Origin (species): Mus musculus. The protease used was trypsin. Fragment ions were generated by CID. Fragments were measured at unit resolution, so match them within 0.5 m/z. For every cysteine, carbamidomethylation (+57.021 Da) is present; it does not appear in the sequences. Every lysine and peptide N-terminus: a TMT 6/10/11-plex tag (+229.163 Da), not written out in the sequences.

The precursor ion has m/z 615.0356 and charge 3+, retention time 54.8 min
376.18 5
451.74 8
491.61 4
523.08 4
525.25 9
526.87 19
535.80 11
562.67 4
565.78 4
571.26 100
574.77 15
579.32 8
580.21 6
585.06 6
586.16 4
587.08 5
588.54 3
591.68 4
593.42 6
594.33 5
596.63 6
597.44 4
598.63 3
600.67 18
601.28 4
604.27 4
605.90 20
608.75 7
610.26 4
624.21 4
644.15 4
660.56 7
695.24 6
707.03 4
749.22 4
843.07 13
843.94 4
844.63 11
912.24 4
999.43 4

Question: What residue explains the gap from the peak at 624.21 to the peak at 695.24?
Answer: Difference 71.03, in line with alanine (A) (residue mass 71.04).

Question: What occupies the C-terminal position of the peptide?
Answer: Lysine (K)

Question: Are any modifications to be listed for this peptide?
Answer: No, nothing to report.

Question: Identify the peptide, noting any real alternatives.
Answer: GKEEFVATFK
Assignment confidence: confident, 99%

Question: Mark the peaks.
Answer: 376.18 is y1, 523.08 is y2, 624.21 is y3, 695.24 is y4, 535.80 is y7++, 600.67 is y8++, 644.15 is b2, 525.25 is b5++, 574.77 is b6++, 610.26 is b7++, 526.87 is y7-H2O++